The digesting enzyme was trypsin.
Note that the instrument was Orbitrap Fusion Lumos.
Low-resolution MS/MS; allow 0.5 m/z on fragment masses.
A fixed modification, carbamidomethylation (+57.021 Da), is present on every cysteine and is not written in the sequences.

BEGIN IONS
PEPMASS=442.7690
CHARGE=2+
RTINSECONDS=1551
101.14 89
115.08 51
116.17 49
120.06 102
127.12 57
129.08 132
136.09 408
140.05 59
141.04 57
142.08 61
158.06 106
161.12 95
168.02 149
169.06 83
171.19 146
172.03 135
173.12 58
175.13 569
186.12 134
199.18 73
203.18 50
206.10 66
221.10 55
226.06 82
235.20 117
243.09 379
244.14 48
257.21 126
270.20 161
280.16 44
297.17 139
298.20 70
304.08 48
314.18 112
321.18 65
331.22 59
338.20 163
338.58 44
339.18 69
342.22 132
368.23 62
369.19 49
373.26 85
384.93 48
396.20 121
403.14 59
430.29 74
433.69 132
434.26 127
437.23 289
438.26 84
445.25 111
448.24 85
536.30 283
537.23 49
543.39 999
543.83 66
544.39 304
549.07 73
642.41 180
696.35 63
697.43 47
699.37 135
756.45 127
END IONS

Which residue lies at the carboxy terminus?
R (arginine).

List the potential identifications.
AGNVVAVVR (confidence 0.98)

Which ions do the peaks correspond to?
175.13 = y(1), 373.26 = y(3), 543.39 = y(5), 642.41 = y(6), 756.45 = y(7), 129.08 = b(2), 243.09 = b(3), 342.22 = b(4), 158.06 = y(1)-NH3, 257.21 = y(2)-NH3, 226.06 = b(3)-NH3, 101.14 = a(2), 314.18 = a(4), 433.69 = prec-H2O²⁺

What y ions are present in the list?
y1, y3, y5, y6 and y7.

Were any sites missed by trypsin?
No missed cleavages.

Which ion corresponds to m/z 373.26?
The signal at m/z 373.26 is annotated y(3): the last 3 residues (VVR), charge 1+.